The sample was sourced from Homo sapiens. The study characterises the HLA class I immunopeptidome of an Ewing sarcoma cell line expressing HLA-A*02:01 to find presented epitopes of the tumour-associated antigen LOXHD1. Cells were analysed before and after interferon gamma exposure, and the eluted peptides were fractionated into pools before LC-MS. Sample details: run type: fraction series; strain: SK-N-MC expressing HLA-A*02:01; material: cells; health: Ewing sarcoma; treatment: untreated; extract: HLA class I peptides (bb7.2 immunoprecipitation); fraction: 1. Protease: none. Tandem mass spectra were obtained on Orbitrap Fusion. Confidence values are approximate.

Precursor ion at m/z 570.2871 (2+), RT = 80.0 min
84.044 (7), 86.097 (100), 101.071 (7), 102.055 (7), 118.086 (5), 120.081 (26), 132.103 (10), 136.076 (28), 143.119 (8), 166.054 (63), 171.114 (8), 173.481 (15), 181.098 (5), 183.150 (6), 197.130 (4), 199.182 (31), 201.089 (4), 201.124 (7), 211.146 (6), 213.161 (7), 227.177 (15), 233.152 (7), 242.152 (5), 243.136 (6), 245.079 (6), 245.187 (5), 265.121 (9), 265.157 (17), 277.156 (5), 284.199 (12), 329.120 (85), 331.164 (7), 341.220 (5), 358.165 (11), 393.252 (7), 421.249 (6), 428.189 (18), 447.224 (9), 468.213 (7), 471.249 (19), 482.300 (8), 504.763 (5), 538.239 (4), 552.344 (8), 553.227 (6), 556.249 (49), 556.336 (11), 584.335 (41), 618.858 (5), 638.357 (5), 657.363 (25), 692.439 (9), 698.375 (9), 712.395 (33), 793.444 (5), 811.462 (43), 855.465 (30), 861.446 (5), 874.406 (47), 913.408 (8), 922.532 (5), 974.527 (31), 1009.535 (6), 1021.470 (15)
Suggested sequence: LLEDIQVYM[Oxidation]
Confidence: near certain, 99%
Molecular formula: C51H82N10O17S
Precursor mass error: +1.4 ppm
Intensity explained: 62%
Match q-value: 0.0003
Source protein: Splicing factor Cactin (CACTIN, Q8WUQ7)
Residues: 344-352
Precursor neutral mass: 1138.560 Da
Residues the ladder does not order: E3-D4
Fragment assignments:
- immonium L/I, 86.097
- y(2), 329.120
- y(1), 166.054
- y(4), 556.249
- b(7), 811.462
- b(5), 584.335
- b(6), 712.395
- a(2), 199.182
- b(8), 974.527
- immonium Y, 136.076
- b(4), 471.249
- y(3), 428.189
- b(2), 227.177
- int(LED), 358.165
- a(5), 556.336
- y(2)-CH4SO, 265.121
- y(7), 913.408
- immonium Q, 101.071
- immonium E, 102.055
- immonium E-H2O, 84.044
- int(LE), 243.136
- int(ED), 245.079
- int(IQ), 242.152
- int(IQV), 341.220
- y(4)-H2O, 538.239